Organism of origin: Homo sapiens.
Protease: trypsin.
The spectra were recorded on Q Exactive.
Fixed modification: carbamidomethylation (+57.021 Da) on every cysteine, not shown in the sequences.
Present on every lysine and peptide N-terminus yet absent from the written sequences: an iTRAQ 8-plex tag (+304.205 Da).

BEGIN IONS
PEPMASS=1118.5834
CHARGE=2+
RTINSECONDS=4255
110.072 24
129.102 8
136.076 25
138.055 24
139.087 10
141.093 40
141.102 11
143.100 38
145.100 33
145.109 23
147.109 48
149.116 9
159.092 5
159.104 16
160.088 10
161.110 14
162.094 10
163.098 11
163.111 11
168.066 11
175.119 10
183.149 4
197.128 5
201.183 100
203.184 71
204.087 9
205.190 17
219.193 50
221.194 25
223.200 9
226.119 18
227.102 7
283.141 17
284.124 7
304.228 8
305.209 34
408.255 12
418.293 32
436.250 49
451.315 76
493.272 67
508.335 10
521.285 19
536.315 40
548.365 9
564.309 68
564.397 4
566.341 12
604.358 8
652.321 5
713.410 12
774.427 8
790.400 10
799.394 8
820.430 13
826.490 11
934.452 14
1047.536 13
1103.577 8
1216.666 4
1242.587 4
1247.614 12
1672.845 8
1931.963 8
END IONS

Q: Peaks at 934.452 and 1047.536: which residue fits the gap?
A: With a residue mass of 113.084, leucine or isoleucine (L/I) matches the gap of 113.084.

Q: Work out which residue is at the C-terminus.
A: K, lysine.

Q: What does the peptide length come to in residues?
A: 15 residues long.

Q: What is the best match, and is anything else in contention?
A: MGAPESGLAEYLFDK
Confidence in the match: high
Other possibilities: none

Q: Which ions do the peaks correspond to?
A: [(136.08, "immonium Y"), (226.12, "GAP internal"), (305.21, "intact tag"), (408.26, "a1"), (436.25, "b1"), (451.32, "y1"), (493.27, "b2"), (536.32, "a3"), (564.31, "b3"), (566.34, "y2"), (713.41, "y3"), (790.40, "b5"), (826.49, "y4"), (934.45, "b7"), (1047.54, "b8"), (1247.61, "b10"), (1672.85, "y12")]